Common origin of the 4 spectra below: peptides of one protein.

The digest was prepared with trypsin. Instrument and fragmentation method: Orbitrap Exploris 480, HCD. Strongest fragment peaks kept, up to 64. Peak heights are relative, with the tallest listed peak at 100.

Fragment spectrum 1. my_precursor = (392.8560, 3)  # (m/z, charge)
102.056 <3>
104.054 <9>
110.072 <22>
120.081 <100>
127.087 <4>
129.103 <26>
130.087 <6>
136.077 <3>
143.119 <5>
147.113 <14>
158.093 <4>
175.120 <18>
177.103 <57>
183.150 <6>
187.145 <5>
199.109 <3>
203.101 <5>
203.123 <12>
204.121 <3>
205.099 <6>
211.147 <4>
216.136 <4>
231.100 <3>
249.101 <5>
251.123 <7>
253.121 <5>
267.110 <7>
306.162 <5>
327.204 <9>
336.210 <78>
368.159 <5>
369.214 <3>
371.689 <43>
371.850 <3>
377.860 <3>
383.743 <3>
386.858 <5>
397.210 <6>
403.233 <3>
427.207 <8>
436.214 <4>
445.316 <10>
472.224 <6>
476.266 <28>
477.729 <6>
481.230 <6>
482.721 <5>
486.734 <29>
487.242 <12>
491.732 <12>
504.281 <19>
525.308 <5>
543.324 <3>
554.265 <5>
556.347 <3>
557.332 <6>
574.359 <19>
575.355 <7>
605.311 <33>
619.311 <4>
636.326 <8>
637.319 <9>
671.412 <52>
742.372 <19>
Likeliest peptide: GFTEHEGIMR
ID confidence: confident, 99%
Alternatives: n/a
Ions assigned: y1 +R 175.120, y2 +M 306.162, y4 +GI 476.266, y5 +E 605.311, y6 +H 742.372, y6 2+ 371.689, y7 2+ +E 436.214, y8 2+ +T 486.734, b2 +GF 205.099, y1-NH3 158.093, y7-H2O 2+ 427.207, y8-H2O 2+ 477.729, a2 177.103, parent-H2O 3+ 386.858, int TE 231.100, int EH-H2O 249.101, int EH 267.110, int TEH 368.159, imm(E) 102.056, imm(M) 104.054, imm(H) 110.072, imm(F) 120.081

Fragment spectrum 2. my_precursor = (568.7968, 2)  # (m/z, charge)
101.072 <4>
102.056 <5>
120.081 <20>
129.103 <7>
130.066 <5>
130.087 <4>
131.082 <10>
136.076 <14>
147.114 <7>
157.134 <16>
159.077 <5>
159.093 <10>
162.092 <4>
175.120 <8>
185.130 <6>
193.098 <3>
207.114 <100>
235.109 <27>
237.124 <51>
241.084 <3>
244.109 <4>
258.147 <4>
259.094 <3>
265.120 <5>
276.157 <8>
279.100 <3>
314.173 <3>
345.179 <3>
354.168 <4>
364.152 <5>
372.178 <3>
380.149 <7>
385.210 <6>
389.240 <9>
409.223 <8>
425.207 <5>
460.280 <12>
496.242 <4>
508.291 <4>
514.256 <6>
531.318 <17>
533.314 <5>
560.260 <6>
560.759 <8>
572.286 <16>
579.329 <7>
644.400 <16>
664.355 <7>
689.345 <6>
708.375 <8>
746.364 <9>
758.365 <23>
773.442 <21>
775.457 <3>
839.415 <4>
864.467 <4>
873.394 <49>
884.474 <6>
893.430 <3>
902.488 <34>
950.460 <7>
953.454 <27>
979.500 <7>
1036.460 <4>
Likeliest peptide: SFEELAAIEK
ID confidence: confident, 99%
Alternatives: n/a
Ions assigned: y1 +K 147.114, y2 +E 276.157, y3 +I 389.240, y4 +A 460.280, y5 +A 531.318, y6 +L 644.400, y7 +E 773.442, y8 +E 902.488, b2 +SF 235.109, b3 +E 364.152, y1-H2O 129.103, y1-NH3 130.087, y2-H2O 258.147, y8-H2O 884.474, a2 207.114, int LA-CO 157.134, int LA 185.130, int EE-H2O 241.084, int EE 259.094, int ELA 314.173, int EEL-H2O 354.168, int EEL 372.178, int ELAA 385.210, imm(E) 102.056, imm(F) 120.081
Probable second peptide in the scan: TYDWYAYR, charge 2, m/z 569.26; its peaks: y1 175.120, b2 265.120, b3 380.149, y3 409.223, y4 572.286, y5 758.365, y6 873.394, y7 1036.460

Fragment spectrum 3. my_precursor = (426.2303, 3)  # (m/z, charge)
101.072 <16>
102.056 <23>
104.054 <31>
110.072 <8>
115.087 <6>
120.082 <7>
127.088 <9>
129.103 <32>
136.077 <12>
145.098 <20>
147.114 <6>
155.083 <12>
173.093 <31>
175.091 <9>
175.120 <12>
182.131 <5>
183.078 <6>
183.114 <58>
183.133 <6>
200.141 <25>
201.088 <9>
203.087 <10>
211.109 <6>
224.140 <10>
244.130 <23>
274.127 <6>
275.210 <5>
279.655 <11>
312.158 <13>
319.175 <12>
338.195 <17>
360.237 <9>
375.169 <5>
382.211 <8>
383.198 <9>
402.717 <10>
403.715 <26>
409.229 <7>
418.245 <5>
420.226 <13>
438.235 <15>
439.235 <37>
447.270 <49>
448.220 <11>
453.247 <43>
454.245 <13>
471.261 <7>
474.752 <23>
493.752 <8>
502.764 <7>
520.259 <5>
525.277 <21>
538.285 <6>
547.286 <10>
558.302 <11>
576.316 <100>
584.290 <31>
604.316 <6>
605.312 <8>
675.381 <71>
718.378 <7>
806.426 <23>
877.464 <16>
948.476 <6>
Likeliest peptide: QVTAAMVESGRK
ID confidence: confident, 99%
Alternatives: n/a
Ions assigned: y1 +K 147.114, y3 +GR 360.237, y4 +S 447.270, y4 2+ 224.140, y5 +E 576.316, y6 +V 675.381, y6 2+ 338.195, y7 +M 806.426, y7 2+ 403.715, y8 +A 877.464, y8 2+ 439.235, y9 2+ +A 474.752, y10 2+ +T 525.277, b5 471.261, y1-H2O 129.103, y5-H2O 558.302, y5-H2O 2+ 279.655, b2-NH3 211.109, b3-NH3 312.158, b4-H2O 382.211, b4-NH3 383.198, b5-H2O 453.247, b6-H2O 584.290, a1 101.072, a2 200.141, parent-H2O 3+ 420.226, int TA-CO 145.098, int TA-H2O 155.083, int TA 173.093, int AM-CO 175.091, int AM 203.087, int TAA 244.130, int TAAM 375.169, imm(E) 102.056, imm(M) 104.054

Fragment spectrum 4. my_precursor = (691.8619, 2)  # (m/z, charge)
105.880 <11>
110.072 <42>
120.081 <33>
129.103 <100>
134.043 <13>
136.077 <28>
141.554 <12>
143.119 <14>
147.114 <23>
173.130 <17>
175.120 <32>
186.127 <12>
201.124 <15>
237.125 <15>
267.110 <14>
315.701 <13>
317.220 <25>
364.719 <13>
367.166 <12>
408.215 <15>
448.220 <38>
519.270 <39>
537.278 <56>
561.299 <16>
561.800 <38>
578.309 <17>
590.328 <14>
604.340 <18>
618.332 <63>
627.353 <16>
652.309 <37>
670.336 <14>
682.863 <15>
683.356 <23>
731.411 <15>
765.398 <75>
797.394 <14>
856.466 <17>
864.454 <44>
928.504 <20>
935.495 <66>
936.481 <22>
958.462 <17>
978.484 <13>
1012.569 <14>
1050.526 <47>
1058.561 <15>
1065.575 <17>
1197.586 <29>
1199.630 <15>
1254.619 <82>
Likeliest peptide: KGFDAVIDAYQR
ID confidence: confident, 99%
Alternatives: n/a
Ions assigned: y1 +R 175.120, y4 +AYQ 537.278, y5 +D 652.309, y6 +I 765.398, y7 +V 864.454, y8 +A 935.495, y9 +D 1050.526, y10 +F 1197.586, y11 +G 1254.619, b2 +KG 186.127, b4 +FD 448.220, b6 +AV 618.332, b7 +I 731.411, y4-H2O 519.270, a6 590.328, parent-H2O 2+ 682.863, parent-NH3 2+ 683.356, imm(F) 120.081, imm(Y) 136.077

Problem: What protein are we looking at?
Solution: Methyl-accepting chemotaxis protein (C3Y92_13485, A0A4P6HPY8, Solidesulfovibrio carbinolicus).

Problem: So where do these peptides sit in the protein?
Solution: SFEELAAIEK (109-118), GFTEHEGIMR (121-130), KGFDAVIDAYQR (200-211), QVTAAMVESGRK (225-236).

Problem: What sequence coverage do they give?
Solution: Coverage = 44/685 residues = 6%.